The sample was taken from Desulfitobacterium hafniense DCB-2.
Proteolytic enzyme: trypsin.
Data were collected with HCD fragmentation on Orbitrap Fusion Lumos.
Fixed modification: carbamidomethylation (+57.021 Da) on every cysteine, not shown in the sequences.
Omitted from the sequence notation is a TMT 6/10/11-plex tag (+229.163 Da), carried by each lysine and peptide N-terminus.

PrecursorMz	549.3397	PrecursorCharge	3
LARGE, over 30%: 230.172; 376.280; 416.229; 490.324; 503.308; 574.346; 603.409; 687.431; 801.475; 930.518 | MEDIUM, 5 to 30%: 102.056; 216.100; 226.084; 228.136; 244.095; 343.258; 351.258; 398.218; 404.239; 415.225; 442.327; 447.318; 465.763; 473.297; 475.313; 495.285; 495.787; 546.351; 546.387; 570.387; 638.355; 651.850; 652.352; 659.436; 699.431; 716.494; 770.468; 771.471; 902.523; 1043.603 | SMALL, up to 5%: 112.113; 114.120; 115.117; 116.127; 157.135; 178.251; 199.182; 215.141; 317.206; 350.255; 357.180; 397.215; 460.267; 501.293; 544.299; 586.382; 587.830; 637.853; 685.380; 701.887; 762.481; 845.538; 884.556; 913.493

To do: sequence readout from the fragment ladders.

The neutral mass is 1644.997 Da for the 3+ precursor at m/z 549.3397.

y series, read from the C-terminus, starting from water plus a proton (19.018):
y1 376.280: +357.262 = K(+229.16)
y2 490.324: +114.044 = N
y3 603.409: +113.085 = L/I
y4 716.494: +113.085 = L/I
y5 845.538: +129.044 = E
Subtract the last y ion from the whole peptide (MH+): 800.47 = a stretch that the mass alone does not identify

b ladder, read from the N-terminal end, beginning with a proton (1.007):
b1 317.206: +316.199 = S with the terminal +229.16
b2 404.239: +87.033 = S
b3 503.308: +99.069 = V
b4 574.346: +71.038 = A
b5 687.431: +113.085 = L/I
b6 801.475: +114.044 = N
b7 930.518: +129.043 = E
b8 1043.603: +113.085 = L/I
Delta (MH+ - H2O - last b): 584.39 = a stretch that the mass alone does not identify

We match the spectrum to SSVALNELINK, calculated mass 1644.982 Da. Note that the steps do not separate L from I.

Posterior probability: 99%
Peaks accounted for: b4 = 574.346; y2 = 490.324; y3 = 603.409; b5 = 687.431; b7 = 930.518; tag ion = 230.172; b3 = 503.308; b6 = 801.475; y1 = 376.280; int. NE = 244.095; y4 = 716.494; int. NE-H2O = 226.084; b2 = 404.239; a3 = 475.313; a7 = 902.523; y2-NH3 = 473.297; E immonium = 102.056; int. NE-CO = 216.100; int. LN = 228.136; a5 = 659.436; b8 = 1043.603; a4 = 546.351; int. LNE = 357.180; b1 = 317.206; y5 = 845.538; b7-NH3 = 913.493; y3-NH3 = 586.382